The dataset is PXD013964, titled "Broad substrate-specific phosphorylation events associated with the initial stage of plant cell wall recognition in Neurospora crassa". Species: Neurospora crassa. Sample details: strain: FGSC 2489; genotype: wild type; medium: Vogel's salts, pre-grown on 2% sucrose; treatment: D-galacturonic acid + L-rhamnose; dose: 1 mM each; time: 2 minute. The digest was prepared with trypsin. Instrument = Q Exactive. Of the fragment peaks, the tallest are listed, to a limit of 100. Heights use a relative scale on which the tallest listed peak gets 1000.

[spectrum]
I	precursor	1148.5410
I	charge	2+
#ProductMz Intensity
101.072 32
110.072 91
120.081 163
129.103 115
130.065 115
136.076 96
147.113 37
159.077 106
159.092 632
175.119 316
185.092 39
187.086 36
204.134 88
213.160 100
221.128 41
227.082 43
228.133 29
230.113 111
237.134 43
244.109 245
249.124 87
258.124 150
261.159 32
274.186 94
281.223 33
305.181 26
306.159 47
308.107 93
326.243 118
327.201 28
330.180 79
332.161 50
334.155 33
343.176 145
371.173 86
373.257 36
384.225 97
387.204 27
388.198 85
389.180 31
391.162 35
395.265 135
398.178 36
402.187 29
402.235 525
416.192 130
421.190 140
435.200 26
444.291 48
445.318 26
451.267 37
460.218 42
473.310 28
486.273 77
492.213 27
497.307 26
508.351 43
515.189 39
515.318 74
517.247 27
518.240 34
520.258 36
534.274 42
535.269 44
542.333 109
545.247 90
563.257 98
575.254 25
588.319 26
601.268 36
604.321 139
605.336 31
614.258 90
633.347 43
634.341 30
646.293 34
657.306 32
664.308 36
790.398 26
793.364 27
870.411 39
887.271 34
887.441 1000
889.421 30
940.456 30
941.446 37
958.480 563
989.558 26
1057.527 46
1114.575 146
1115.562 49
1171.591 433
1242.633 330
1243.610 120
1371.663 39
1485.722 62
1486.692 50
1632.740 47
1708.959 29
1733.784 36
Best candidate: SAAWFTFNEAGGVAPGEC[+57.0215]AVVR
Certainty: confident
Modifications: carbamidomethylation on C18
Formula: C102H150N28O31S
Mass error: -3.0 ppm
Bonds covered: 19 of 21
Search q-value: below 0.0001
Neutral mass: 2295.067 Da
Residues the ladder does not order: S1-A2, G16-E17
Peaks accounted for:
| m/z | ion |
|---|---|
| 175.119 | y1 |
| 274.186 | y2 |
| 373.257 | y3 |
| 444.291 | y4 |
| 604.321 | y5 |
| 790.398 | y7 |
| 887.441 | y8 |
| 958.480 | y9 |
| 1057.527 | y10 |
| 1114.575 | y11 |
| 1171.591 | y12 |
| 1242.633 | y13 |
| 1371.663 | y14 |
| 1485.722 | y15 |
| 159.077 | b2 |
| 230.113 | b3 |
| 416.192 | b4 |
| 563.257 | b5 |
| 664.308 | b6 |
| 870.411 | y8-NH3 |
| 940.456 | y9-H2O |
| 941.446 | y9-NH3 |
| 398.178 | b4-H2O |
| 545.247 | b5-H2O |
| 646.293 | b6-H2O |
| 793.364 | b7-H2O |
| 388.198 | a4 |
| 535.269 | a5 |
| 221.128 | int. FT-CO |
| 228.133 | int. GVA |
| 249.124 | int. FT |
| 258.124 | int. AW |
| 306.159 | int. WF-CO |
| 334.155 | int. WF |
| 391.162 | int. FNE |
| 435.200 | int. WFT |
| 515.189 | int. PGEC[+57.0215]A |
| 614.258 | int. PGEC[+57.0215]AV |
| 120.081 | imm(F) |
| 159.092 | imm(W) |